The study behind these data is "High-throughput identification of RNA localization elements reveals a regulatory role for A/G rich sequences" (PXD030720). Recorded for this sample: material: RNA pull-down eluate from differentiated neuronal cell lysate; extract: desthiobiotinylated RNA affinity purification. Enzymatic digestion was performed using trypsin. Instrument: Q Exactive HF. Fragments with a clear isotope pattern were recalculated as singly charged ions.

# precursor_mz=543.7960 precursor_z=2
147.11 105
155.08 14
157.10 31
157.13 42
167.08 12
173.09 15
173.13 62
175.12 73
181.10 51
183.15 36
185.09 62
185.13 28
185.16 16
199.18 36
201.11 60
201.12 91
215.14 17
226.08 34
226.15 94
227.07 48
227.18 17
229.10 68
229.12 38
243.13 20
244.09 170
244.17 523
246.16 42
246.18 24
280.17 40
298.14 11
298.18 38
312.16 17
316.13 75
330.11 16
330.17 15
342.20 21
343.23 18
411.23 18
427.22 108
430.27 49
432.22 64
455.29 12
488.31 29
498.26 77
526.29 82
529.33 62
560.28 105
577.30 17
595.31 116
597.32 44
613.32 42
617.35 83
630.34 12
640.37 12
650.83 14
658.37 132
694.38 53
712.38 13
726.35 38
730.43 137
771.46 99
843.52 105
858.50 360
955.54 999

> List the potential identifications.
MPSLEVSVPK [secure, 99%]

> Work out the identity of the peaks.
y1 at 147.11 | internal-PS-CO at 157.10 | internal-PS-H2O at 167.08 | internal-SL-CO at 173.13 | internal-PS at 185.09 | a2 at 201.11 | internal-SL at 201.12 | internal-LE-CO at 215.14 | y2-H2O at 226.15 | b2 at 229.10 | internal-EV at 229.12 | internal-LE at 243.13 | y2 at 244.17 | internal-PSL-H2O at 280.17 | internal-PSL at 298.18 | internal-SLE-H2O at 312.16 | b3 at 316.13 | internal-SLE at 330.17 | internal-LEV at 342.20 | y3 at 343.23 | internal-PSLE at 427.22 | y4 at 430.27 | internal-PSLEV at 526.29 | y5 at 529.33 | internal-PSLEVS at 613.32 | y6-H2O at 640.37 | y6 at 658.37 | b7-H2O at 726.35 | y7 at 771.46 | y8 at 858.50 | y9 at 955.54

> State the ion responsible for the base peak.
Assignment for m/z 955.54: y9, i.e. the last 9 residues (PSLEVSVPK), charge 1+.

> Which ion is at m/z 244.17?
That's y2 at m/z 244.17, in other words the last 2 residues (PK), charge 1+.

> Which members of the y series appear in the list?
y1, y2, y3, y4, y5, y6, y7, y8 and y9.

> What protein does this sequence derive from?
AHNAK nucleoprotein (Ahnak, E9Q616), residues 4684 to 4693.